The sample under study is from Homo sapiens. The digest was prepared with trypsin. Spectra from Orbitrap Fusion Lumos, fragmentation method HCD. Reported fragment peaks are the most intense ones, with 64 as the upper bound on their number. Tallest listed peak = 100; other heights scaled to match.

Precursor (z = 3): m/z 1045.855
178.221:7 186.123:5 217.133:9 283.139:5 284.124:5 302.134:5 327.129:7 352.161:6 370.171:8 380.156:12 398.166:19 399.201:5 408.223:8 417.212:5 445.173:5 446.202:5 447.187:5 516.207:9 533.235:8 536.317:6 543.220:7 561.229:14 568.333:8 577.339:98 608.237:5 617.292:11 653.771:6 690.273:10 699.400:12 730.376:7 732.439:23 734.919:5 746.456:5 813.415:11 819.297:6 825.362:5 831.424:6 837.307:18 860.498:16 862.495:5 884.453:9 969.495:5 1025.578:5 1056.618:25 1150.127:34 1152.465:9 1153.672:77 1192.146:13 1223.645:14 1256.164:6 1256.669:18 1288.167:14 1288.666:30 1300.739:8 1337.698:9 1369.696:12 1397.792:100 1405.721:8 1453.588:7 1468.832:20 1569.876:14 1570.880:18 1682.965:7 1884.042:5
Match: N(deam)GGPAYEM(ox)PAFTAELTAPFPPVGAPVKFNK
How sure: very strong
Close rivals: none close
Modified residues: deamidation on N1 and oxidation on M8
Chemical formula: C146H215N33O42S
Intensity explained: 82%
Backbone bonds with an ion: 18 of 29
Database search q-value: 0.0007
Fragment annotation: y_13 (1397.792); y_11++ (577.339); y_11 (1153.672); y_22++ (1150.127); y_24++ iso1 (1288.666); y_10 (1056.618); y_6 (732.439); y_14 (1468.832); b_5 (398.166); y_15 iso1 (1570.880); b_8 (837.307); y_8 (860.498); y_23++ (1223.645); y_24++ (1288.167); y_15 (1569.876); b_6 (561.229); y_13++ (699.400); y_25++ (1369.696); b_5-H2O (380.156); internal PAFTAE (617.292); b_7 (690.273); y_25-CH4SO++ (1337.698); b_11 (1152.465); a_6 (533.235); y_3 (408.223); a_5 (370.171); y_12 (1300.739); b_4 (327.129); b_6-H2O (543.220); b_14 (1453.588); y_16 (1682.965); y_4 (536.317); y_24-CH4SO++ (1256.164); b_8-H2O (819.297); internal EM(ox)PA (445.173); y_27+++ (969.495); internal GGPA (283.139); internal TAE (302.134); y_14++ (734.919); internal PAYEM(ox) (608.237); internal TAE-H2O (284.124); internal PAFT (417.212)